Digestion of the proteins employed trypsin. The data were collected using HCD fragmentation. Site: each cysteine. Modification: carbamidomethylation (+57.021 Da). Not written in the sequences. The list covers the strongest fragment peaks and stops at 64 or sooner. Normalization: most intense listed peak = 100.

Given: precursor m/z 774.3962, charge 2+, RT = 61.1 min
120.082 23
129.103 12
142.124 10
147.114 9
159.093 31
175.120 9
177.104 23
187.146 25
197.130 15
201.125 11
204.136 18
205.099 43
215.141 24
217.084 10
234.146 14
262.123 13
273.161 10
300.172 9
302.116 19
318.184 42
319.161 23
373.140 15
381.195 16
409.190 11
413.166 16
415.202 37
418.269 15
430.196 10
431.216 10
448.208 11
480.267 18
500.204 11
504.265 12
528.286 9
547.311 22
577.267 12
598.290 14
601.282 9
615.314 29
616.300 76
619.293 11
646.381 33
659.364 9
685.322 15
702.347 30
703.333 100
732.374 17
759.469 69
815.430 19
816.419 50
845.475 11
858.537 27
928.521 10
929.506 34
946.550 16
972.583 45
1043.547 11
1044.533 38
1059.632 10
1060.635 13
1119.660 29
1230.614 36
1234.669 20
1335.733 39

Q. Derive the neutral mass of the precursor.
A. With 1.00728 as the proton mass, (m/z − 1.00728) × 2 = 1546.778 Da.

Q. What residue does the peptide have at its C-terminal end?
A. K, lysine.

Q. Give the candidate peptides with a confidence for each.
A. GFIWDLISPAEN(+0.98)GK (almost certain, 99%)

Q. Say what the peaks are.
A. 120.08 = imm. F | 129.10 = y(1)-H2O | 147.11 = y(1) | 159.09 = imm. W | 177.10 = a(2) | 201.13 = int. IS | 204.14 = y(2) | 205.10 = b(2) | 300.17 = b(3)-H2O | 302.12 = int. WD | 318.18 = b(3) | 319.16 = y(3) | 373.14 = int. AEN(+0.98)G | 415.20 = int. IWD | 430.20 = y(4)-H2O | 448.21 = y(4) | 504.27 = b(4) | 528.29 = int. IWDL | 598.29 = y(6)-H2O | 601.28 = b(5)-H2O | 616.30 = y(6) | 619.29 = b(5) | 685.32 = y(7)-H2O | 703.33 = y(7) | 732.37 = b(6) | 816.42 = y(8) | 929.51 = y(9) | 1044.53 = y(10) | 1230.61 = y(11)

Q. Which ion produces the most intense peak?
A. At m/z 703.333: y(7), corresponding to the last 7 residues (SPAENGK), charge 1+.

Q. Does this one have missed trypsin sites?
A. Missed cleavages: none.